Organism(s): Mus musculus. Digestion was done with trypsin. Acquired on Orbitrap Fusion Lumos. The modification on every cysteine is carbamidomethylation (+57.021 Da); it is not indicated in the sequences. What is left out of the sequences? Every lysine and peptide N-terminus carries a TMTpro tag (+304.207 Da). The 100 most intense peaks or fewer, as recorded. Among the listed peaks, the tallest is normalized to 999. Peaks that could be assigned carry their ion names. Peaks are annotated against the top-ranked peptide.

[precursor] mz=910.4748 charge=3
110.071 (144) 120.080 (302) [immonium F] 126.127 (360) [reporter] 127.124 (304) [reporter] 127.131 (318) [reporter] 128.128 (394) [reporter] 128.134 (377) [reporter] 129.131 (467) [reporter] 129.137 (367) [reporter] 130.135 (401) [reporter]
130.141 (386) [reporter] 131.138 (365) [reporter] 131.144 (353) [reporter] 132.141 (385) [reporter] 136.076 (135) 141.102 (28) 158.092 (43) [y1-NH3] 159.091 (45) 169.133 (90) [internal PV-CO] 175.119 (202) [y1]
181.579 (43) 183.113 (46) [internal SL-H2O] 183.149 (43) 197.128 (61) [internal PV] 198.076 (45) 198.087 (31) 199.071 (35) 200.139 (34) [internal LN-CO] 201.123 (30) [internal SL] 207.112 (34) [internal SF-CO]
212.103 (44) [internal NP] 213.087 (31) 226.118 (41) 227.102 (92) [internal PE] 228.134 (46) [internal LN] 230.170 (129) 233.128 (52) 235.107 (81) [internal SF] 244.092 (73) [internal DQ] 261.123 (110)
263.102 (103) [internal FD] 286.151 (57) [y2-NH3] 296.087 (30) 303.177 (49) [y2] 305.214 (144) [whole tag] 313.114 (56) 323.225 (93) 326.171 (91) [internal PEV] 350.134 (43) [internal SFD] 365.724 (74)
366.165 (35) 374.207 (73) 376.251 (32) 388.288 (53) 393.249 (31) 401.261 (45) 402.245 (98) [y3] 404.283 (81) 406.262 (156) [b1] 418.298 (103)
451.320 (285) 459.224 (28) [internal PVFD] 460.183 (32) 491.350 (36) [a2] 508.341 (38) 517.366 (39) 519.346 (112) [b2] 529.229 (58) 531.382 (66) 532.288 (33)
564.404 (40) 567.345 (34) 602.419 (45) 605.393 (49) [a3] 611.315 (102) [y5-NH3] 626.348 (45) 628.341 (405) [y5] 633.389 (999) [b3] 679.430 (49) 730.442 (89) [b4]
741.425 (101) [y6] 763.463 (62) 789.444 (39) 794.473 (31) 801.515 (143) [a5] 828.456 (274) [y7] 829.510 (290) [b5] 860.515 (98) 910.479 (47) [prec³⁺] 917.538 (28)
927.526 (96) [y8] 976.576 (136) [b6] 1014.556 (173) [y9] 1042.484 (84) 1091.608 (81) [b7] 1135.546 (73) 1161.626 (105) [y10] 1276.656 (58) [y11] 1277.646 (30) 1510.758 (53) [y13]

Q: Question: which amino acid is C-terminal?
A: Arginine, symbol R.

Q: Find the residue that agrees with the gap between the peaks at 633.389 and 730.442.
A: Taking the difference yields 97.053, in agreement with proline (P), residue mass 97.053.

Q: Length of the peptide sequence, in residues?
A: Peptide length = 21 residues.

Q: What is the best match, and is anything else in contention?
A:
  TLNPVFDQSFDFSVSLPEVQR (confidence 0.99)

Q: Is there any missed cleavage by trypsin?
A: None were missed.

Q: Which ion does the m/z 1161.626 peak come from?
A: Ion: y10. m/z: 1161.626. Corresponds to the last 10 residues (FSVSLPEVQR), charge 1+.

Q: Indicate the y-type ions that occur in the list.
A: y1, y2, y3, y5, y6, y7, y8, y9, y10, y11 and y13.